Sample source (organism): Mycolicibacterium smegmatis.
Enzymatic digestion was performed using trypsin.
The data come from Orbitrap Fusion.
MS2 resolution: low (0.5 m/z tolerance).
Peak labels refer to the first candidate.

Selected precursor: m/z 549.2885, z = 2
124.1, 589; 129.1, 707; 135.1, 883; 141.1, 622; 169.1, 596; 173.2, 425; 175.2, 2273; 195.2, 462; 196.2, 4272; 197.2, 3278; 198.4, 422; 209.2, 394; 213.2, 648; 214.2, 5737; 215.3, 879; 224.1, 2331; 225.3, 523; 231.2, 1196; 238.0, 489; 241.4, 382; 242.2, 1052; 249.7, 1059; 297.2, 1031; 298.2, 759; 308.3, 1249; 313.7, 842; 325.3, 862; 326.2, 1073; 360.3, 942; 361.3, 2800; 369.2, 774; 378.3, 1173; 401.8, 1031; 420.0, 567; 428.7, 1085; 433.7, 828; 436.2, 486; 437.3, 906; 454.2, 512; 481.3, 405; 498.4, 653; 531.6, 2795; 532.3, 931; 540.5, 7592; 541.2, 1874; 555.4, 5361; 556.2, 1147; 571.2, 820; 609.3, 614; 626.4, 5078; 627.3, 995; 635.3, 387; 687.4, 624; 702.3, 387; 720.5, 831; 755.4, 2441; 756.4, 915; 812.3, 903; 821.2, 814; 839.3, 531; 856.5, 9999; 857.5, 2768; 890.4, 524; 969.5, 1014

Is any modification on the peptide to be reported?
No modifications to list.

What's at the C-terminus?
Arginine (R).

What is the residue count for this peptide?
10 residues.

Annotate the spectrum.
m/z 175.2: y1
m/z 361.3: y3
m/z 498.4: y4
m/z 555.4: y5
m/z 626.4: y6
m/z 313.7: y6^2
m/z 755.4: y7
m/z 378.3: y7^2
m/z 856.5: y8
m/z 428.7: y8^2
m/z 969.5: y9
m/z 242.2: b2
m/z 481.3: y4-17
m/z 609.3: y6-17
m/z 224.1: b2-18
m/z 325.3: b3-18
m/z 326.2: b3-17
m/z 454.2: b4-18
m/z 214.2: a2
m/z 540.5: parent-18^2
m/z 627.3: y6 isotope
m/z 756.4: y7 isotope
m/z 857.5: y8 isotope

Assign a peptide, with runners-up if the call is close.
QLTEAGHSVR
How sure: firm

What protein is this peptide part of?
Coenzyme A biosynthesis bifunctional protein CoaBC (coaBC, A0QWT2), residues 26 to 35.

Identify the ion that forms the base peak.
Peak at m/z 856.5, assigned y8: the last 8 residues (TEAGHSVR), charge 1+.

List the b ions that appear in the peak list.
b2.

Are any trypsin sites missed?
There are none.